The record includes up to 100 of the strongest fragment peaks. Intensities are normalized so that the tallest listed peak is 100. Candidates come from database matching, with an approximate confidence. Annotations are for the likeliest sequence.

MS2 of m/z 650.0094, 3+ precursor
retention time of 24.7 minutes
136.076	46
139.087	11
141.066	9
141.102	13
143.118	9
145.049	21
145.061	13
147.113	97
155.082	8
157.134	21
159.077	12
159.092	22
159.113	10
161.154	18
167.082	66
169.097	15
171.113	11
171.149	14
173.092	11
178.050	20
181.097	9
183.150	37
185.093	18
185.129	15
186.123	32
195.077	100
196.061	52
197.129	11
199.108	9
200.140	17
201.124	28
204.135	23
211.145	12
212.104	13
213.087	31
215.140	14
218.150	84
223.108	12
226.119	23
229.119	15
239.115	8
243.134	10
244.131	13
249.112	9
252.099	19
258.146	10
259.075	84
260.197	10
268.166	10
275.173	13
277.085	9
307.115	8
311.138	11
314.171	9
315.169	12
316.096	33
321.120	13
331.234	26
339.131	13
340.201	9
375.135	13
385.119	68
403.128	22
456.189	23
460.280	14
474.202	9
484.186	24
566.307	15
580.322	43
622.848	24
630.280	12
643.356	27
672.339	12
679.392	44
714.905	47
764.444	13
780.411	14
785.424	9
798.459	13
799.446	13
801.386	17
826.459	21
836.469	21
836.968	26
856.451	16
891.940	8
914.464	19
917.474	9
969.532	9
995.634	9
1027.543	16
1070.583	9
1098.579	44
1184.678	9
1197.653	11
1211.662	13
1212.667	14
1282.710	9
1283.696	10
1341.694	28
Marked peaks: y1 147.113, y2-H2O 200.140, y2-NH3 201.124, b2-CH4SO 213.087, y2 218.150, internal GSV-H2O 226.119, internal GSV 244.131, internal SVA 258.146, b2-H2O 259.075, b2 277.085, internal EIA 314.171, internal GSVA 315.169, b3-H2O 316.096, y3 331.234, b4-H2O 403.128, y4 460.280, y10++ 566.307, y11++ 622.848, y12++ 679.392, y13++ 714.905, y14++ 764.444, y15-NH3++ 799.446, y16++ 836.469, y16++ isotope 836.968, y9-NH3 1027.543
Top hit: EM(+15.99)GSVALLSREGEIEIAK (0.99)
Modifications: oxidation on M2 | Calculated mass: 1946.9983 Da | Bonds covered: 10 of 17 | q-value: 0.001 | Protein match: RNA polymerase sigma factor SigA (rpoD, A0A0K2G9K6) | Location: 113-130 | Organism: Nitrospira moscoviensis | Precursor neutral mass: 1947.006 Da | Order not fixed by the main ion series: E1-M2, G3-S4, S9-I14

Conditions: Organism(s): Nitrospira moscoviensis. Sample conditions: strain: M-1; genome: NZ_CP011801.1; material: cells; medium: NOB mineral salts medium with nitrite; setting: membrane bioreactor, steady state; extract: membrane protein fraction (DDM solubilised). The enzyme used for digestion was trypsin. For these measurements the instrument was Q Exactive.